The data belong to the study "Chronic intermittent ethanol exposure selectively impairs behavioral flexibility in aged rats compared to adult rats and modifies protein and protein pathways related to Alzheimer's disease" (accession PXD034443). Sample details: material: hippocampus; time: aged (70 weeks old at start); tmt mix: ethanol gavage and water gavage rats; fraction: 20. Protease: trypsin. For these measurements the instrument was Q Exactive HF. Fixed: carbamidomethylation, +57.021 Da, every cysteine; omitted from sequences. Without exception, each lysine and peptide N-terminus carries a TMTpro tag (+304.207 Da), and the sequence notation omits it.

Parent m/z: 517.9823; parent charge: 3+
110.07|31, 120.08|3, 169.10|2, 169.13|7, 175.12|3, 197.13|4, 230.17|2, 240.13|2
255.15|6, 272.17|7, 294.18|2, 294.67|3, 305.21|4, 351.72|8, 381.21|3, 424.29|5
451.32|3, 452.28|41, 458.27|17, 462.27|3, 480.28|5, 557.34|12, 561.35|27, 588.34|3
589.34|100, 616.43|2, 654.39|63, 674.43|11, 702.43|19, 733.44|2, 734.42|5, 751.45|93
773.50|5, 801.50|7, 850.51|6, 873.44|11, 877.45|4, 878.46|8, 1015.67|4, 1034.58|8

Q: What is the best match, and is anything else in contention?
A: FHLVPPVSVPR
Reliability: confident
Other candidates: n/a

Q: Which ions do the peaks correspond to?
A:
mz,ion
110.07,H immonium
120.08,F immonium
169.13,int VP-CO
175.12,y1
197.13,int VP
255.15,y2-NH3
272.17,y2
294.18,int VPP
305.21,cleaved tag
351.72,b3 2+
381.21,int PPVS
424.29,a1
452.28,b1
458.27,y4
480.28,int PPVSV
557.34,y5
561.35,a2
589.34,b2
654.39,y6
674.43,a3
702.43,b3
733.44,y7-H2O
734.42,y7-NH3
751.45,y7
773.50,a4
801.50,b4
850.51,y8